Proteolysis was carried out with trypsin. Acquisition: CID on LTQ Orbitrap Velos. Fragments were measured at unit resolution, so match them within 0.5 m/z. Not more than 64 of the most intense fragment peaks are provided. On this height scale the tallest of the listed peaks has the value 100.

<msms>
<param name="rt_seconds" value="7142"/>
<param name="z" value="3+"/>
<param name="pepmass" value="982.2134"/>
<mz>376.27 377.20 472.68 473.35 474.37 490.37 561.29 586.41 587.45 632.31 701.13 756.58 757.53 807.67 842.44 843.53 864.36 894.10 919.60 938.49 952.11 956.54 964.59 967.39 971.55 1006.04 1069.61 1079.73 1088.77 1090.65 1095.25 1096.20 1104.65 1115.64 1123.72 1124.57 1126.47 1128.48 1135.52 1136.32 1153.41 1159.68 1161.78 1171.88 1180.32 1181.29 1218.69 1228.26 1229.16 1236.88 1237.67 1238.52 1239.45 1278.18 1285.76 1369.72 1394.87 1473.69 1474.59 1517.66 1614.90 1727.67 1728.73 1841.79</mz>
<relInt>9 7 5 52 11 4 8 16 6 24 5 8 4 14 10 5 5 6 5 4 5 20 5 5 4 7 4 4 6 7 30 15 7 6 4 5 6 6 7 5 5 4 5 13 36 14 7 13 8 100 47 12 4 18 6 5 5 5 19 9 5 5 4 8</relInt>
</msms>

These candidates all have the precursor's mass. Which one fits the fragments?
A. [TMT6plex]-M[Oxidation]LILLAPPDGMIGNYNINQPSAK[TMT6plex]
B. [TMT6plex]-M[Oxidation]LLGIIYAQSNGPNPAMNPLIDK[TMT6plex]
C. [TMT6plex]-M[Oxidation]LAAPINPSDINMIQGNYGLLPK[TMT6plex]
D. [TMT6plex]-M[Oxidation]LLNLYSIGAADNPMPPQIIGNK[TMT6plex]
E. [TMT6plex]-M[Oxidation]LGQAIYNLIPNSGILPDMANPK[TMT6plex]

C: [TMT6plex]-M[Oxidation]LAAPINPSDINMIQGNYGLLPK[TMT6plex].

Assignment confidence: 0.99
What each peak is:
376.27	y1+
473.35	y2+
586.41	y3+
756.58	y5+
919.60	y6+
1090.65	y8+
1218.69	y9+
1228.26	y21++
490.37	b2+
561.29	b3+
632.31	b4+
842.44	b6+
956.54	b7+
807.67	b13++
1095.25	b18++
1180.32	b20++
1236.88	b21++
894.10	y14-H2O++
938.49	b7-H2O+
474.37	y2+ isotope
587.45	y3+ isotope
757.53	y5+ isotope
843.53	b6+ isotope